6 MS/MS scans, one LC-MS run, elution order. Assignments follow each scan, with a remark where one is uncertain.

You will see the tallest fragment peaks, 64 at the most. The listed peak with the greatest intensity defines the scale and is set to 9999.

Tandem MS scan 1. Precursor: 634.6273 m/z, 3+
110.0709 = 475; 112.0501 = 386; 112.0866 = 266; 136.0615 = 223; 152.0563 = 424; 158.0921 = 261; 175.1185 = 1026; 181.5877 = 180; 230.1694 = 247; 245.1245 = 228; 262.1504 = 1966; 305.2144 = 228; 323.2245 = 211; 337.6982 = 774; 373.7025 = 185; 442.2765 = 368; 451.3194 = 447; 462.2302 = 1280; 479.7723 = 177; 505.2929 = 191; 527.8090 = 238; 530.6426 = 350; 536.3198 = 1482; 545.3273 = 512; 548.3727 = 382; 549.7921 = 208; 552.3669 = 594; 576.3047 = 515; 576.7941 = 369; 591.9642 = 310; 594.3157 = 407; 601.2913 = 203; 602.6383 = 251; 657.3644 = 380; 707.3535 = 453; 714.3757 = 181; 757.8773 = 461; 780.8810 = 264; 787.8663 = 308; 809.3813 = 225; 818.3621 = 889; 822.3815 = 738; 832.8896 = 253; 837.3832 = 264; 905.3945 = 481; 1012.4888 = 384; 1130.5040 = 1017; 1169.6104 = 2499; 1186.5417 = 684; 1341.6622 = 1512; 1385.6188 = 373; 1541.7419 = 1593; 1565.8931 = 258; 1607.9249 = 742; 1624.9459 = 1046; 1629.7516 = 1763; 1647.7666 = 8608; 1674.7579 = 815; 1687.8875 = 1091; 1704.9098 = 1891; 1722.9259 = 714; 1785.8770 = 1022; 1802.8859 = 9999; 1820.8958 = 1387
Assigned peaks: 175.1185 y1 | 262.1504 y2 | 462.2302 y4 | 818.3621 y8 | 905.3945 y9 | 1130.5040 y11 | 158.0921 y1-NH3 | 245.1245 y2-NH3 | 337.6982 b4-H3PO4 2+ | 707.3535 b12-H3PO4 2+ | 112.0866 imm R-NH3 | 305.2144 intact tag
Assignment: (+304.21)-S(+79.97)GSRPQSPSGDAESR
How sure: 55%
Could also be: (+304.21)-SGS(+79.97)RPQSPSGDAESR - 45%

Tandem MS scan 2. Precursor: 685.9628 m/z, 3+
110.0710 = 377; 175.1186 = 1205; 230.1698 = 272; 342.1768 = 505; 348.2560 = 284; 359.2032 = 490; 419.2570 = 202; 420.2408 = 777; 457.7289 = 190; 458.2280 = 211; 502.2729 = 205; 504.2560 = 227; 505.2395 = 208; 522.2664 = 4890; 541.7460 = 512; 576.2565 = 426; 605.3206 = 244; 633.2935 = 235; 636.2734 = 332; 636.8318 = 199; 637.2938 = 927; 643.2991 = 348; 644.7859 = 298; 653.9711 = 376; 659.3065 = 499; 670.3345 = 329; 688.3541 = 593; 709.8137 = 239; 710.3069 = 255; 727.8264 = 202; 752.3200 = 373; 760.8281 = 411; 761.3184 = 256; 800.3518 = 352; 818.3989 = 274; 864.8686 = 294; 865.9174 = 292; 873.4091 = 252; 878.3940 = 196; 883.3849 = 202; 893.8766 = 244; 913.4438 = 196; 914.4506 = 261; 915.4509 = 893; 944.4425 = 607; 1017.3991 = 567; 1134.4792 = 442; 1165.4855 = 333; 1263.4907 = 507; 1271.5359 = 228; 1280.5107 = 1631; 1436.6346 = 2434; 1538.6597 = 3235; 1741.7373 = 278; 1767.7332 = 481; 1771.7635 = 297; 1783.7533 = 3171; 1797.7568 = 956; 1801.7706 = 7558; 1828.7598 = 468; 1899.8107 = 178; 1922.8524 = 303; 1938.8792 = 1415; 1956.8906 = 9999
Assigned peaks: 175.1186 y1 | 359.2032 y3 | 522.2664 y4 | 637.2938 y5 | 752.3200 y6 | 541.7460 y9 2+ | 420.2408 b1 | 670.3345 b3 | 342.1768 y3-NH3 | 504.2560 y4-H2O | 505.2395 y4-NH3 | 576.2565 y10-H3PO4 2+ | 644.7859 y11-H3PO4 2+ | 1538.6597 y13-H3PO4 | 1436.6346 b10-H3PO4 | 800.3518 b11-H3PO4 2+ | 110.0710 imm H
Assignment: (+304.21)-DYSHS(+79.97)SSRDDYPSR
How sure: 95%
Could also be: n/a
Intensity explained: 32%
Cleavages seen: 8 of 13

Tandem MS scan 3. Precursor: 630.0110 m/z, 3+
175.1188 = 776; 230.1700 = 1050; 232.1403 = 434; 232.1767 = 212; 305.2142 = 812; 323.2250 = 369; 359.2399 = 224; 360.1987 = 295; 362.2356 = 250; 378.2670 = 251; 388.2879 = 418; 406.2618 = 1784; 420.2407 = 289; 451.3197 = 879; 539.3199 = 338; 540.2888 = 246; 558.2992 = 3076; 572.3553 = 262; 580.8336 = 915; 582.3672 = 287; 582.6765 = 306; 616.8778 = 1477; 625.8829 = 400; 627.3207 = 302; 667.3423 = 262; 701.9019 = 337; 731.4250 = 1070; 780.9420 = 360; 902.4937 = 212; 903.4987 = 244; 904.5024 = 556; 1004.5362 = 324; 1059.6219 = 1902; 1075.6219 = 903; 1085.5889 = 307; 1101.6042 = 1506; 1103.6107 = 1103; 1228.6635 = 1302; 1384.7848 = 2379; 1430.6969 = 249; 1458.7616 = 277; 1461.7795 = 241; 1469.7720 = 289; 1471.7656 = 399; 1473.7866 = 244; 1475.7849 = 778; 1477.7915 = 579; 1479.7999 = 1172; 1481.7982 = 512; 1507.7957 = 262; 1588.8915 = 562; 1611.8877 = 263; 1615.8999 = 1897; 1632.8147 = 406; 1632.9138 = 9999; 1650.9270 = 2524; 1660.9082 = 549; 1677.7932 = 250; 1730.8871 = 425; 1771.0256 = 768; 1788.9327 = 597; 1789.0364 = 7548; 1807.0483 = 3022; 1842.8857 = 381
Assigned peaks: 175.1188 y1 | 232.1403 y2 | 360.1987 y3 | 558.2992 y5 | 406.2618 b1 | 731.4250 b4 | 582.3672 b5 2+ | 540.2888 y5-H2O | 627.3207 y6-H3PO4 | 1059.6219 y7-H3PO4 | 1384.7848 y10-H3PO4 | 616.8778 b6-H3PO4 2+ | 378.2670 a1 | 305.2142 intact tag
Assignment: (+304.21)-TPLDK(+304.21)S(+79.97)PTQGR
How sure: 99%
Could also be: n/a
Intensity explained: 24%
Cleavages seen: 7 of 10

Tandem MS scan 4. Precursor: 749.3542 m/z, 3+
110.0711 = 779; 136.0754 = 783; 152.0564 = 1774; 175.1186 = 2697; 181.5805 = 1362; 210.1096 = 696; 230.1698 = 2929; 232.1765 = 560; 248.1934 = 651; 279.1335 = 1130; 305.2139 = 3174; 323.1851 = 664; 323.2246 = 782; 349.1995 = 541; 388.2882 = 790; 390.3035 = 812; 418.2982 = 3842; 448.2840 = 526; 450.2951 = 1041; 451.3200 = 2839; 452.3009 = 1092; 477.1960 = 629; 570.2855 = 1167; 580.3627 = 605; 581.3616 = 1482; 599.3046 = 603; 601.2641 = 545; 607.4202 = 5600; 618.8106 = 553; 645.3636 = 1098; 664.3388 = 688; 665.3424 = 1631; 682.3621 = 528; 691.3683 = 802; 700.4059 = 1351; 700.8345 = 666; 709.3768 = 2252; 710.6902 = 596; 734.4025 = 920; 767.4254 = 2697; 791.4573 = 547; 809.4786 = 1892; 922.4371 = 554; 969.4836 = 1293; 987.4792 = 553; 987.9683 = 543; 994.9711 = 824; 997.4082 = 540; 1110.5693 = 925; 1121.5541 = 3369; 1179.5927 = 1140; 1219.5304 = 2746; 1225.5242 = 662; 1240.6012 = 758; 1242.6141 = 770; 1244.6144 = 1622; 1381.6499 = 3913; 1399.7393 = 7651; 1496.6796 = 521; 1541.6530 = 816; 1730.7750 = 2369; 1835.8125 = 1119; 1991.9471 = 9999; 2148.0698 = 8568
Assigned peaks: 175.1186 y1 | 607.4202 y2 | 809.4786 y4 | 1110.5693 y7 | 418.2982 b1 | 581.3616 b2 | 767.4254 b4 | 969.4836 b6 | 1179.5927 y8-H3PO4 | 1381.6499 y10-H3PO4 | 1496.6796 y11-H3PO4 | 1730.7750 y13-H3PO4 | 1541.6530 b12-H3PO4 | 987.4792 b13-H3PO4 2+ | 390.3035 a1 | 136.0754 imm Y | 305.2139 intact tag
Assignment: (+304.21)-LYADSDS(+79.97)GEDSDK(+304.21)R
How sure: 85%
Could also be: (+304.21)-LYADS(+79.97)DSGEDSDK(+304.21)R - 15%
Intensity explained: 32%
Cleavages seen: 8 of 13

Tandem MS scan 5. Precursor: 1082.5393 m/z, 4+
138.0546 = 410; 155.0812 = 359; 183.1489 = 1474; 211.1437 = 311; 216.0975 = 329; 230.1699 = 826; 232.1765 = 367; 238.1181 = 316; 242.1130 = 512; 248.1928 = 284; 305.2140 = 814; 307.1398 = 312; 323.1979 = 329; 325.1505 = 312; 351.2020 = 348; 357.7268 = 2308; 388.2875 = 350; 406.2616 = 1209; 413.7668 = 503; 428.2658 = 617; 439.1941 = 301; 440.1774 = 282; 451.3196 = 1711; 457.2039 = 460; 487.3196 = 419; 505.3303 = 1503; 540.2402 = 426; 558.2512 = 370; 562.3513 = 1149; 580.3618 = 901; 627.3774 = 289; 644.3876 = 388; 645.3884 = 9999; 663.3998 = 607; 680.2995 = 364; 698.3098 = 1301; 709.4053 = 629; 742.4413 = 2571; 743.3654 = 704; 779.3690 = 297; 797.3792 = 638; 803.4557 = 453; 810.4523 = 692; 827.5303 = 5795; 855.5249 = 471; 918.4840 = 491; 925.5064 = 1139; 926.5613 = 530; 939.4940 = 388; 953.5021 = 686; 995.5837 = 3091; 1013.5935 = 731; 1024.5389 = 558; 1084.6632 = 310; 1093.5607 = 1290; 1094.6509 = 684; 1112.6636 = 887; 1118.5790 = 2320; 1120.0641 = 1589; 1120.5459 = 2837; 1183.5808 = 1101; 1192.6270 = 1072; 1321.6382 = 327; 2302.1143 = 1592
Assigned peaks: 451.3196 y1 | 580.3618 y2 | 709.4053 y3 | 810.4523 y4 | 939.4940 y5 | 1183.5808 y7 | 406.2616 b1 | 505.3303 b2 | 562.3513 b3 | 743.3654 b4 | 953.5021 b6 | 1024.5389 b7 | 1321.6382 y9-CH4SO | 487.3196 b2-H2O | 645.3884 b4-H3PO4 | 742.4413 b5-H3PO4 | 855.5249 b6-H3PO4 | 926.5613 b7-H3PO4 | 1013.5935 b8-H3PO4 | 1093.5607 b8-H2O | 1112.6636 b9-H3PO4 | 1192.6270 b9-H2O | 925.5064 a6 | 155.0812 internal PG | 183.1489 internal PI-CO | 211.1437 internal PI | 216.0975 internal TN | 242.1130 internal PGS | 457.2039 internal PGSTN | 558.2512 internal PGSTNT | 803.4557 internal PGSEK(+304.21) | 918.4840 internal PGSEK(+304.21)D | 305.2140 intact tag
Assignment: (+304.21)-TVGT(+79.97)PIASVPGSTNTGTVPGSEK(+304.21)DSDPM(+15.99)ETEEK(+304.21)
How sure: 90%
Could also be: n/a
Intensity explained: 54%
Cleavages seen: 12 of 32

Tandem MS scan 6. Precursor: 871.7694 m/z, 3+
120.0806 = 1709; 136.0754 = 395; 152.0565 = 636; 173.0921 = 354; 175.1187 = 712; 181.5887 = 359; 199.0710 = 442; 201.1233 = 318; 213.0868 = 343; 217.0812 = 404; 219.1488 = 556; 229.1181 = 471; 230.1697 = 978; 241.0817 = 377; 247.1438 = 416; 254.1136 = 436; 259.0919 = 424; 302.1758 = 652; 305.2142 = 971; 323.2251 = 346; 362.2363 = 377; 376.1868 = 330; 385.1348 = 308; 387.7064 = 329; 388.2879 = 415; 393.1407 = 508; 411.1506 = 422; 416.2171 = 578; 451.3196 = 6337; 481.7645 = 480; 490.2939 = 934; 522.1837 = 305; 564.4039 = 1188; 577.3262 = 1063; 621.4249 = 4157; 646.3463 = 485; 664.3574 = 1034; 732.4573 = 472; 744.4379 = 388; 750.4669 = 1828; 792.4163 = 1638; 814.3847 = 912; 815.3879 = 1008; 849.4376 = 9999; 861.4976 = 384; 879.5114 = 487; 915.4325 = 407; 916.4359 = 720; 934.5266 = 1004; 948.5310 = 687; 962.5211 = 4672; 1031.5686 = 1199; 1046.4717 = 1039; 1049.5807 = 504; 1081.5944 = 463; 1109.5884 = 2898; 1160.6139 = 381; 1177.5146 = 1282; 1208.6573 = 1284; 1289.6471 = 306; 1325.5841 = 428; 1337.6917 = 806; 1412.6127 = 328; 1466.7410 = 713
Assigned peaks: 451.3196 y1 | 564.4039 y2 | 621.4249 y3 | 750.4669 y4 | 879.5114 y5 | 362.2363 b1 | 490.2939 b2 | 577.3262 b3 | 664.3574 b4 | 792.4163 b5 | 849.4376 b6 | 962.5211 b7 | 1109.5884 b8 | 1208.6573 b9 | 1337.6917 b10 | 1466.7410 b11 | 732.4573 y4-H2O | 861.4976 y5-H2O | 948.5310 y6-H3PO4 | 1049.5807 y7-H3PO4 | 646.3463 b4-H2O | 934.5266 a7 | 1081.5944 a8 | 201.1233 internal VE-CO | 219.1488 internal FV-CO | 229.1181 internal VE | 241.0817 internal EE-H2O | 247.1438 internal FV | 259.0919 internal EE | 376.1868 internal FVE | 120.0806 imm F | 305.2142 intact tag
Assignment: (+304.21)-GQSSQGLFVEETS(+79.97)EEGLK(+304.21)
How sure: 90%
Could also be: (+304.21)-GQSSQGLFVEET(+79.97)SEEGLK(+304.21) - 5%
Intensity explained: 73%
Cleavages seen: 16 of 17

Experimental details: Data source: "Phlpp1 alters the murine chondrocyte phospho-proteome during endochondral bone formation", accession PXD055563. Sample species: Mus musculus. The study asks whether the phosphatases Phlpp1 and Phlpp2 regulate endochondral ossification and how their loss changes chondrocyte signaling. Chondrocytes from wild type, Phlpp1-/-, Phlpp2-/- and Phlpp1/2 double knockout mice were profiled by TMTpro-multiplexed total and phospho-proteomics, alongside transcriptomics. Sample details: material: chondrocytes; extract: phosphopeptide enriched (Fe-NTA); fraction: 04. The sample was digested using trypsin. MS/MS acquired on Orbitrap Fusion Lumos.